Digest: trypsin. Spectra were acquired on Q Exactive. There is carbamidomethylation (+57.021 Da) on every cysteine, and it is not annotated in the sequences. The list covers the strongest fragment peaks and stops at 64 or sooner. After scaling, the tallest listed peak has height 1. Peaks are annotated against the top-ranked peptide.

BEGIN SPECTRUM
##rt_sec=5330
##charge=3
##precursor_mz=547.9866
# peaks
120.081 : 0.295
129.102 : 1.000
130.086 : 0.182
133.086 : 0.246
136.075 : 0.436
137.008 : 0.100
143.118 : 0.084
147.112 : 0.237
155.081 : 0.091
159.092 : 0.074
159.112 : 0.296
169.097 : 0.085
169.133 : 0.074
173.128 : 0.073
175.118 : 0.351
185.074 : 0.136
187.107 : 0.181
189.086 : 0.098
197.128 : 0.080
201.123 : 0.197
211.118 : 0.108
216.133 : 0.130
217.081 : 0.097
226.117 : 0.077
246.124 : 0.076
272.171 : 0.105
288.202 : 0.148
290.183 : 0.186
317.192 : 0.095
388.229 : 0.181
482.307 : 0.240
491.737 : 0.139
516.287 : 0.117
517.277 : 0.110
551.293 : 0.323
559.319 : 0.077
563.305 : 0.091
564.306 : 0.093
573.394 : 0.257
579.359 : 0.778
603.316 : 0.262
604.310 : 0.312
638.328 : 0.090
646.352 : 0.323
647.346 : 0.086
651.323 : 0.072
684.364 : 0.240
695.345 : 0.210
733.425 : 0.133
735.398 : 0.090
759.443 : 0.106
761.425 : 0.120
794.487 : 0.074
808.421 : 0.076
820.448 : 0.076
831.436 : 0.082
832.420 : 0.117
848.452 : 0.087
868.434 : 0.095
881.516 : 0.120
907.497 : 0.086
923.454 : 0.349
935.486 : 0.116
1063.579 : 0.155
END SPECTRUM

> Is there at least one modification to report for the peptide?
No, none.

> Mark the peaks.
[(175.118, "y1+ +R"), (272.171, "y2+ +P"), (482.307, "y4+ +PL"), (579.359, "y5+ +P"), (290.183, "y5++"), (794.487, "y7+ +SK"), (881.516, "y8+ +S"), (551.293, "b5+"), (761.425, "b7+ +PL"), (848.452, "b8+ +S"), (935.486, "b9+ +S"), (1063.579, "b10+ +K"), (211.118, "b2-NH3+"), (831.436, "b8-NH3+"), (907.497, "a9+")]

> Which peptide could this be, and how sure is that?
ARPPEPLSSKPPLPR
Assignment confidence: confident

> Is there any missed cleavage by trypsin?
No site was missed.

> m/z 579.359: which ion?
Peak m/z 579.359 -> y5+: the last 5 residues (PPLPR), charge 1+.

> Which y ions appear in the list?
y1, y2, y4, y5, y7 and y8.

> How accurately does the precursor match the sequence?
The theoretical m/z is 547.9860, which gives an error of +1.1 ppm.